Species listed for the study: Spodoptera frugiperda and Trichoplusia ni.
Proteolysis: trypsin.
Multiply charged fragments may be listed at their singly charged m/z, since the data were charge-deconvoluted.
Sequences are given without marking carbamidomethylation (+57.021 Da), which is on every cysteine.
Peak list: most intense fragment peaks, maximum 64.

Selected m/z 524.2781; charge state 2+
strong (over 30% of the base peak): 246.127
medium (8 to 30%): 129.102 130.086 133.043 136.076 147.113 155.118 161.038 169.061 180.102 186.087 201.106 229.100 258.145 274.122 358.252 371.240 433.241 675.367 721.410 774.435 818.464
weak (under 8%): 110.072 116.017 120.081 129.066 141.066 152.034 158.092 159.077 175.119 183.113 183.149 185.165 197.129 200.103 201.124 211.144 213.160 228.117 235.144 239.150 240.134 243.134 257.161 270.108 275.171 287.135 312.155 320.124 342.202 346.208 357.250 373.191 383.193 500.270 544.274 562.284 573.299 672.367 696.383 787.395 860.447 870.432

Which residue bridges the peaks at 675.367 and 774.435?
Gap of 99.068 observed, consistent with residue mass 99.068 for valine (V).

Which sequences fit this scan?
CIVLESAQK
Assignment confidence: 99%
Lower-ranked matches: n/a

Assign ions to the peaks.
* 147.113 = y1
* 275.171 = y2
* 346.208 = y3
* 433.241 = y4
* 562.284 = y5
* 675.367 = y6
* 774.435 = y7
* 274.122 = b2
* 373.191 = b3
* 129.102 = y1-H2O
* 130.086 = y1-NH3
* 257.161 = y2-H2O
* 258.145 = y2-NH3
* 544.274 = y5-H2O
* 133.043 = a1
* 246.127 = a2
* 141.066 = int. SA-H2O
* 159.077 = int. SA
* 185.165 = int. IV-CO
* 200.103 = int. AQ
* 213.160 = int. IV
* 243.134 = int. LE
* 287.135 = int. SAQ
* 342.202 = int. VLE

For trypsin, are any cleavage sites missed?
None were missed.

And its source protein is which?
Myosin-I heavy chain isoform X1 (LOC118275869, A0A9R0EQR9, Spodoptera frugiperda), residues 1675 to 1683 (other genes whose proteins hold it: 1).

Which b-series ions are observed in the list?
b2 and b3.

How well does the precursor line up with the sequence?
Theoretical m/z = 524.2788, thus error = -1.3 ppm.